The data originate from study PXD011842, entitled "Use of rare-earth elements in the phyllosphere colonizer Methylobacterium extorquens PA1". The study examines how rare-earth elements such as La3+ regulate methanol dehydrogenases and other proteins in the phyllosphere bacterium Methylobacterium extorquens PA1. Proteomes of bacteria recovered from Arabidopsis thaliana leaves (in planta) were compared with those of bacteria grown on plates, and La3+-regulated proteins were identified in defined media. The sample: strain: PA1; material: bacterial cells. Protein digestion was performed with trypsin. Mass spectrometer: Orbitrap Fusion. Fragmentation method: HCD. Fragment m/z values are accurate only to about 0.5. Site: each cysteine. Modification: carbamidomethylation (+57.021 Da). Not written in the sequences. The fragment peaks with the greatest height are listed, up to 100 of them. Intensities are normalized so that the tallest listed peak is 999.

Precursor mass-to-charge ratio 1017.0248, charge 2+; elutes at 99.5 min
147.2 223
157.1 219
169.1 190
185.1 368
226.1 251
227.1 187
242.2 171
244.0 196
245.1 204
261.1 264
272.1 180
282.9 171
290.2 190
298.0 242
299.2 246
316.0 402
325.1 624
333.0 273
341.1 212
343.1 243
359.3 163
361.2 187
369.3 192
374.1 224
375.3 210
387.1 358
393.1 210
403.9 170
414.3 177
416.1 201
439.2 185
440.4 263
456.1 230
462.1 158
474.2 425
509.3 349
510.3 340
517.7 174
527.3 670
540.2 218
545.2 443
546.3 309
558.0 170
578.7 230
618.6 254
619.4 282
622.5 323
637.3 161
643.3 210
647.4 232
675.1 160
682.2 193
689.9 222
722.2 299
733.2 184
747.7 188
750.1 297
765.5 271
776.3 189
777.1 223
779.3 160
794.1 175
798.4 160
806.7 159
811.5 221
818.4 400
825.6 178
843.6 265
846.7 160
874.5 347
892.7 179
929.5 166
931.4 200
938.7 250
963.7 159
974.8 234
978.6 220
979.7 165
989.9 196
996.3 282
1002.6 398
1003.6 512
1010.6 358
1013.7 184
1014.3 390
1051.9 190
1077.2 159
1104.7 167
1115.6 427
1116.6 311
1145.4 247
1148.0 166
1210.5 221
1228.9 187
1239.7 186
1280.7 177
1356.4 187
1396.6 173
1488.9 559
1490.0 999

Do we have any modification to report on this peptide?
None.

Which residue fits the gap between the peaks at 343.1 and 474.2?
Delta = 131.1; match: methionine (M) (residue mass 131.0).

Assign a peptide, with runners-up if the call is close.
1. ASPSMAPYILAIQDELSAR, firm

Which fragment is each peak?
527.3 → b_6-H2O
325.1 → b_4-H2O
1488.9 → y_13
545.2 → b_6
1115.6 → y_10
474.2 → b_5
818.4 → y_7
1002.6 → y_9
1116.6 → y_10 M+1
343.1 → b_4
456.1 → b_5-H2O
157.1 → y_1-H2O
931.4 → y_8
1228.9 → y_11

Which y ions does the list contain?
y7, y8, y9, y10, y11 and y13.

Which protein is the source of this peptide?
Putative flagellar FlbT family protein (TK0001_4874, A0A1P8QJ38), residues 86 to 104; it is shared, with other genes numbering 2.